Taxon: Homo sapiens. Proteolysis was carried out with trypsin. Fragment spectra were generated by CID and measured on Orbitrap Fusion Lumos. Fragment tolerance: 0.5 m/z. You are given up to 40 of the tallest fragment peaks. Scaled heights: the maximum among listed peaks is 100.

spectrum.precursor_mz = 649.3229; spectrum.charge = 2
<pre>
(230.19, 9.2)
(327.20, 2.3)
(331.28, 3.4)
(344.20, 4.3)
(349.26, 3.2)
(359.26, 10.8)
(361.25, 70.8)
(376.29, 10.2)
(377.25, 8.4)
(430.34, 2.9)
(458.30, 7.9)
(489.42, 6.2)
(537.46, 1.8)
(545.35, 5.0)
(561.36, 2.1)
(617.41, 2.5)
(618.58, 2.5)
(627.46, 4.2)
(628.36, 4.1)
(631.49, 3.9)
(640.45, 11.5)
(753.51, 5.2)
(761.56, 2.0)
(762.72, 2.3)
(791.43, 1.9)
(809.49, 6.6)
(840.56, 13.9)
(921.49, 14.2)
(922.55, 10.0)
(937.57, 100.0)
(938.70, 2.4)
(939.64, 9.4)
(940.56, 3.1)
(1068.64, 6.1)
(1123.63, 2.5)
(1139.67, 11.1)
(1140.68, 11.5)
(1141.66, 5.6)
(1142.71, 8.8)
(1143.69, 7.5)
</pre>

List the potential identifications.
[+229.1629]-FPSSSSDWR
Probability: 0.95
Competing matches: none close

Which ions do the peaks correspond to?
937.57 = b7 | 361.25 = y2 | 921.49 = y8 | 640.45 = p-H2O²⁺ | 922.55 = y8 13C | 458.30 = y3-H2O | 545.35 = y4-H2O | 344.20 = y2-NH3 | 349.26 = a1 | 1123.63 = b8 | 938.70 = b7 13C | 561.36 = b3

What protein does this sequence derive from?
Protein capicua homolog (CIC, Q96RK0), residues 2178 to 2186.